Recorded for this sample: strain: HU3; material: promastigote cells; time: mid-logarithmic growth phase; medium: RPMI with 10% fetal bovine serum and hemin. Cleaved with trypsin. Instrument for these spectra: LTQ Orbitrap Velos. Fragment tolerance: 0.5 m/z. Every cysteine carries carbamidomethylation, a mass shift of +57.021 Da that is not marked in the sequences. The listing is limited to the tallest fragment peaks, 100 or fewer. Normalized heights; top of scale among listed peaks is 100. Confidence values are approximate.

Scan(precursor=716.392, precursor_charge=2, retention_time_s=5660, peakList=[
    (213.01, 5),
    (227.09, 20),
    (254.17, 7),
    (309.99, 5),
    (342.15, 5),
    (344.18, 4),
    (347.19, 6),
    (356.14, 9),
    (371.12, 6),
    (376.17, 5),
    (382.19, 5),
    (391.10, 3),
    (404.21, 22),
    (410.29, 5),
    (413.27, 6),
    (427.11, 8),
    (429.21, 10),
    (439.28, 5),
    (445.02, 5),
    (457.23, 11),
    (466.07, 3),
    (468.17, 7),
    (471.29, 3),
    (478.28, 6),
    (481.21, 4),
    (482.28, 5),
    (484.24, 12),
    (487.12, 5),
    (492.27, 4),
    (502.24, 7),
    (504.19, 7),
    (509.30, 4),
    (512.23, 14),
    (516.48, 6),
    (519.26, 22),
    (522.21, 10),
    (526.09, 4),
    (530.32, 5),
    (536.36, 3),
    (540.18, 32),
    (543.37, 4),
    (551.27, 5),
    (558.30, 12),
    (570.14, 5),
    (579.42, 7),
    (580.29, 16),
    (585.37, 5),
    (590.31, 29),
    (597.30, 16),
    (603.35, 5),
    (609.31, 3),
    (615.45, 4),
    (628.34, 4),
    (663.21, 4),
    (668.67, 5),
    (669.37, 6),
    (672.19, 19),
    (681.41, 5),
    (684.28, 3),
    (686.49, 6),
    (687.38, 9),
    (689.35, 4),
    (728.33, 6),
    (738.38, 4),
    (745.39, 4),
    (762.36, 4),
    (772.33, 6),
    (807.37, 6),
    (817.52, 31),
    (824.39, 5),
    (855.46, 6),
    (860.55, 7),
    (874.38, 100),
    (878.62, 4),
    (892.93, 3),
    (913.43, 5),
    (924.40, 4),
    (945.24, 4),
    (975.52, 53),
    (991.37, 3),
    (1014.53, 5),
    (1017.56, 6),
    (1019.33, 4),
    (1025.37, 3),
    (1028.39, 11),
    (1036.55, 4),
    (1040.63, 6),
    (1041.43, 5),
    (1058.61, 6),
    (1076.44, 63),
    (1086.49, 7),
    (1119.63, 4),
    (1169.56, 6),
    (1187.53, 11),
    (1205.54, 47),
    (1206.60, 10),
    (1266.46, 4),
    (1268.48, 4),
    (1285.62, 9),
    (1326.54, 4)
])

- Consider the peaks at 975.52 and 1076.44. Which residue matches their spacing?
  For a gap of 100.92, the match is threonine (T), with residue mass 101.05.

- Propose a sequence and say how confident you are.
  LIETTGLNADGSIK
Confidence: confident

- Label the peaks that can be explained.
  347.19: y(3), 404.21: y(4), 519.26: y(5), 590.31: y(6), 817.52: y(8), 874.38: y(9), 975.52: y(10), 1076.44: y(11), 1205.54: y(12), 227.09: b(2), 356.14: b(3), 457.23: b(4), 558.30: b(5), 728.33: b(7), 913.43: b(9), 1028.39: b(10), 1285.62: b(13), 502.24: y(5)-NH3, 687.38: y(7)-NH3, 1187.53: y(12)-H2O, 439.28: b(4)-H2O, 540.18: b(5)-H2O, 597.30: b(6)-H2O, 824.39: b(8)-H2O, 429.21: a(4), 530.32: a(5), 1206.60: y(12) 13C

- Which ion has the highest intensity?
  m/z 874.38 corresponds to y(9), i.e. the last 9 residues (GLNADGSIK), charge 1+.

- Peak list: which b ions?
  b2, b3, b4, b5, b7, b9, b10 and b13.

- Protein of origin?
  Eukaryotic translation initiation factor 3 subunit E (CGC20_12920, A0A504X093), residues 37 to 50 (other genes whose proteins hold it: 2).